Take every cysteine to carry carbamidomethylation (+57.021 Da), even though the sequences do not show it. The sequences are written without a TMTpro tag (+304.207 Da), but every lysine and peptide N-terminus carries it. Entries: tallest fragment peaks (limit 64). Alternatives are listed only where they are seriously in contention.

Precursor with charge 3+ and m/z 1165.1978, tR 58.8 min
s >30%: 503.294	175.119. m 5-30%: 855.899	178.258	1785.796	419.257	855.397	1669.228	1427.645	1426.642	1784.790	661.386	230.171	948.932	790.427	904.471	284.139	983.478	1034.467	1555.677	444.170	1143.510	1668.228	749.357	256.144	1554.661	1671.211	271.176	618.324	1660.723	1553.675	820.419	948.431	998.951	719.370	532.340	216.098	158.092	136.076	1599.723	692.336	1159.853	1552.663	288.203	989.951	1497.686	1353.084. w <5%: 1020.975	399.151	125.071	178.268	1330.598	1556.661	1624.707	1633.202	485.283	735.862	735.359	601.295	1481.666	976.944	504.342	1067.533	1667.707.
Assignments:
175.119  y1 +R
288.203  y2 +L
503.294  y4 +SQ
618.324  y5 +D
719.370  y6 +T
820.419  y7 +T
983.478  y8 +Y
1143.510  y9 +C
1426.642  y11 +PW
1784.790  y15
419.257  b1 +N
532.340  b2 +L
661.386  b3 +E
790.427  b4 +E
904.471  b5 +N
1067.533  b6 +Y
692.336  b8++ +CR
749.357  b9++ +N
855.397  b11++ +PD
948.431  b13++ +GE
998.951  b14++ +T
1034.467  b15++ +A
158.092  y1-NH3
271.176  y2-NH3
485.283  y4-H2O
601.295  y5-NH3
989.951  b14-H2O++
504.342  a2
216.098  int SQ
256.144  int PW-CO
284.139  int PW
399.151  int PDGE
444.170  int PWC
136.076  Imm-Y
855.899  b11++ isotope
948.932  b13++ isotope
1427.645  y11 isotope
1785.796  y15 isotope
Top hit: NLEENYCRNPDGETAPWCYTTDSQLR
Confidence in the match: 99%
Other candidates: none in contention
Mods: only the fixed ones | Molecular formula: C141[13C]7H222N40[15N]2O52S2 | Calculated monoisotopic mass: 3492.5635 Da | Precursor mass error: +2.3 ppm | Share of listed intensity explained: 73% | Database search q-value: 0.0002 | Protein match: Plasminogen (Plg, P20918) | Position in protein: 318-343 | Precursor neutral mass: 3492.572 Da | Order not shown by the fragments: C7-R8, P10-D11, G12-E13, P16-W17, S23-Q24

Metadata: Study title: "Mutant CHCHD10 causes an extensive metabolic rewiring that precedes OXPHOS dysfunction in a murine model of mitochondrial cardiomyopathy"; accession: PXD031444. Species of origin: Mus musculus. Conditions of this sample: material: heart. Proteins were digested with trypsin. The instrument was Orbitrap Fusion Lumos, and the fragmentation method was HCD.